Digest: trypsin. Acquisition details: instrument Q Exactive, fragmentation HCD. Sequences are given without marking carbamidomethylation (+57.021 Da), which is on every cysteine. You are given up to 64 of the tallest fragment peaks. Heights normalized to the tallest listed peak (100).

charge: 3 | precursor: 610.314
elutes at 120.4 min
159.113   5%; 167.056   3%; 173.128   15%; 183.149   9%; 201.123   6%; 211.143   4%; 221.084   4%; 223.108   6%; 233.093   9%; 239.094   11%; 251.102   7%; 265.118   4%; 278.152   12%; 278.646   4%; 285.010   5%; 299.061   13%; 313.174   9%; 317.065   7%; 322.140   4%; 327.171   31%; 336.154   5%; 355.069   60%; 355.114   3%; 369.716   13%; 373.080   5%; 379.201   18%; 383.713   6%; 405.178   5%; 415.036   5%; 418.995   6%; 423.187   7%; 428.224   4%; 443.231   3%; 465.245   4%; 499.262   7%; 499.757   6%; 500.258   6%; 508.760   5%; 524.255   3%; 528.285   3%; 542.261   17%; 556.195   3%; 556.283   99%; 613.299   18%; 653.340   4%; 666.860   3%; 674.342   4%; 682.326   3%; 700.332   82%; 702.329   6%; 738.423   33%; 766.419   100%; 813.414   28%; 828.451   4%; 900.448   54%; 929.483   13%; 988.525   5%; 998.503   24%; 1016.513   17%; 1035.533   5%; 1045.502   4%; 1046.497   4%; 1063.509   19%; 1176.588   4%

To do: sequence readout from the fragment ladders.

The precursor's neutral mass is 1827.920 Da, given m/z 610.314 and charge 3+.

Stepping through the y ions from the C-terminus, beginning from water plus a proton (19.018):
y2 278.152: +259.134 = a gap (could be K + M, in either order)
y3 379.201: +101.049 = T
y4 542.261: +163.060 = Y
y5 613.299: +71.038 = A
y6 700.332: +87.033 = S
y7 813.414: +113.082 = L/I
y8 900.448: +87.034 = S
y9 1063.509: +163.061 = Y
y10 1176.588: +113.079 = L/I
Last y ion to whole peptide (MH+): 652.34 = residues left unassigned

The b ions, taken from the N-terminus, build up from a proton (1.007):
b? 428.224: +427.217 = residues left unassigned
b? 499.262: +71.038 = A
b? 556.283: +57.021 = G
b? 653.340: +97.057 = P
b? 766.419: +113.079 = L/I
b? 929.483: +163.064 = Y
b? 1016.513: +87.030 = S

What the steps support is {427.217}AGPLYSLSAYT{259.134}; they leave the rest open. L stands for leucine or isoleucine, which have the same mass.

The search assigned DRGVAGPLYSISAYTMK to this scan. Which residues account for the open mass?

DRGV weighs 427.218, for the gap of 427.217.
MK weighs 259.135, for the gap of 259.134.
The peptide's calculated mass is 1827.919 Da.

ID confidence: 0.99
Annotation: {"278.15": "y2", "379.20": "y3", "542.26": "y4", "613.30": "y5", "700.33": "y6", "813.41": "y7", "900.45": "y8", "1063.51": "y9", "1176.59": "y10", "428.22": "b4", "499.26": "b5", "556.28": "b6", "278.65": "b6++", "653.34": "b7", "327.17": "b7++", "766.42": "b8", "383.71": "b8++", "929.48": "b9", "465.25": "b9++", "1016.51": "b10", "508.76": "b10++", "524.26": "y4-H2O", "682.33": "y6-H2O", "1045.50": "y9-H2O", "998.50": "b10-H2O", "499.76": "b10-H2O++", "528.29": "a6", "738.42": "a8", "988.53": "a10", "173.13": "internal-SI-CO", "183.15": "internal-PL-CO", "201.12": "internal-SI", "211.14": "internal-PL", "223.11": "internal-YS-CO", "233.09": "internal-TM", "251.10": "internal-YS", "265.12": "internal-YT", "322.14": "internal-SAY", "336.15": "internal-AYT", "423.19": "internal-SAYT", "500.26": "b10-H2O++ M+1", "1046.50": "y9-H2O M+1"}